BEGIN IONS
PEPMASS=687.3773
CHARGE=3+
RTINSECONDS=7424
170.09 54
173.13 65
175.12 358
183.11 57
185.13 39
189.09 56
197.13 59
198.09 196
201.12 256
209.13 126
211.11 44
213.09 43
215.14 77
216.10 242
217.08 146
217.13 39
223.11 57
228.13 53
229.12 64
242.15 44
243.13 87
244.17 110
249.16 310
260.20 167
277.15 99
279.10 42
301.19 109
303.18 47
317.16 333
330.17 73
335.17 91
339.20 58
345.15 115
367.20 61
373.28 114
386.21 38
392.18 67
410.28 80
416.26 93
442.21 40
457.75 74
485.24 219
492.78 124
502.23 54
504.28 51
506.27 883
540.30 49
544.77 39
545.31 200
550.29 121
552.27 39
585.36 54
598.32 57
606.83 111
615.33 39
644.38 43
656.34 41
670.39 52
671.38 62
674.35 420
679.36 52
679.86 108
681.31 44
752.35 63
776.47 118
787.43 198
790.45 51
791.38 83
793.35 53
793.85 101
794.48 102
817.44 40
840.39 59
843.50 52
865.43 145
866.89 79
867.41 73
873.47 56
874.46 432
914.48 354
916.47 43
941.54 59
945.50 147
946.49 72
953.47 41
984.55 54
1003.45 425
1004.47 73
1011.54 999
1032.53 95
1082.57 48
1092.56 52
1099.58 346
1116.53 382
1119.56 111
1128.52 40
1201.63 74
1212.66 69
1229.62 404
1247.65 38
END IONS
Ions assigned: 175.12 y1, 303.18 y2, 416.26 y3, 545.31 y4, 674.35 y5, 787.43 y6, 874.46 y7, 945.50 y8, 1032.53 y9, 1119.56 y10, 229.12 b2, 794.48 b8, 941.54 b9, 656.34 y5-H2O, 211.11 b2-H2O, 367.20 b4-H2O, 776.47 b8-H2O, 201.12 a2, 330.17 SLE internal, 410.28 KPLA internal
Call: EVGVKPLAFSSASLEEIQR
Match probability: 90%
Alternatives: n/a
PTMs: none; Elemental formula: C91H150N24O30; Precursor mass error: +7.3 ppm; Matched intensity: 23%; Bond coverage: 12 of 18; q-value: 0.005; Protein match: PpiC domain-containing protein (aq_592, O66854); Taxon: Aquifex aeolicus; Precursor neutral mass: 2059.110 Da; Residues whose order the peaks leave open: E1-V2, G3-A8

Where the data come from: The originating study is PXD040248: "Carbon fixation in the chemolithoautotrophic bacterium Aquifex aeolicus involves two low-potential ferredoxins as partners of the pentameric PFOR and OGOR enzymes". Organism(s): Aquifex aeolicus. Conditions of this sample: strain: VF5; material: cells; medium: SME mineral medium with thiosulfate under H2/CO2; time: late exponential phase; extract: total protein extract (5% SDS), S-Trap digestion. The protease used was trypsin. Measured on Q Exactive (HCD).